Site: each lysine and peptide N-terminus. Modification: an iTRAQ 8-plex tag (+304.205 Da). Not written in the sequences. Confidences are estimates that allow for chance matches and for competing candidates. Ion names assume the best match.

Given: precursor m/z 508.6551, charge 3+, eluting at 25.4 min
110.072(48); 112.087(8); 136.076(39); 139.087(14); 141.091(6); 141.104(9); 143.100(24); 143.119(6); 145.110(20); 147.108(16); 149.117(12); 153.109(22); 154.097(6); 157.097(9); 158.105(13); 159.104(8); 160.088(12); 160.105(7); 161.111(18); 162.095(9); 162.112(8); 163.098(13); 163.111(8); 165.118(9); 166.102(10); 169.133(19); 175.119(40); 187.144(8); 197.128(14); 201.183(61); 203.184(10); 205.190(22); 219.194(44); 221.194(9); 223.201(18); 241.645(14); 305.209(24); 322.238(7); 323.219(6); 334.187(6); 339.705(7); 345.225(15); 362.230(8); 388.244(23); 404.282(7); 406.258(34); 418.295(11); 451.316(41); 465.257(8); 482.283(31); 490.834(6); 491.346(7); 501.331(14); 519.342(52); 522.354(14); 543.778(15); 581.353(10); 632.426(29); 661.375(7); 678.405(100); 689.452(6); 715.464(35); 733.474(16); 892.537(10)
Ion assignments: imm H (110.072), imm R-NH3 (112.087), int(PV-CO) (169.133), y1 (175.119), int(PV) (197.128), y4++ (241.645), int(PVH) (334.187), y6++ (339.705), y3 (345.225), b1 (406.258), y4-NH3 (465.257), y4 (482.283), a2 (491.346), b2-H2O (501.331), b2 (519.342), y5 (581.353), b3 (632.426), y6-NH3 (661.375), y6 (678.405), b4-H2O (715.464), b4 (733.474), y8 (892.537)
Candidate sequences:
  TILTIPVHGIR: almost certain
Calculated mass: 1522.9502 Da
Precursor mass error: -4.4 ppm
Explained intensity: 45%
Backbone bonds with an ion: 9 of 10
From protein: Inositol-1-monophosphatase (A0A3Q1G5Q5)
Location: 181-191
Protein's organism: Acanthochromis polyacanthus
Measured neutral mass: 1522.943 Da
Stretches of unproven order: G9-I10

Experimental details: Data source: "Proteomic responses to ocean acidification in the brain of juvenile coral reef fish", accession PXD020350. The sample was obtained from Acanthochromis polyacanthus. The sample: material: whole brain; time: juvenile, 5 weeks old; extract: protein, tryptic peptides, SCX fractionated; mixed channels: control and elevated CO2 (short-term, long-term, inter-generational) for sensitive and tolerant parental phenotypes. enzyme=trypsin. Recorded on Q Exactive HF.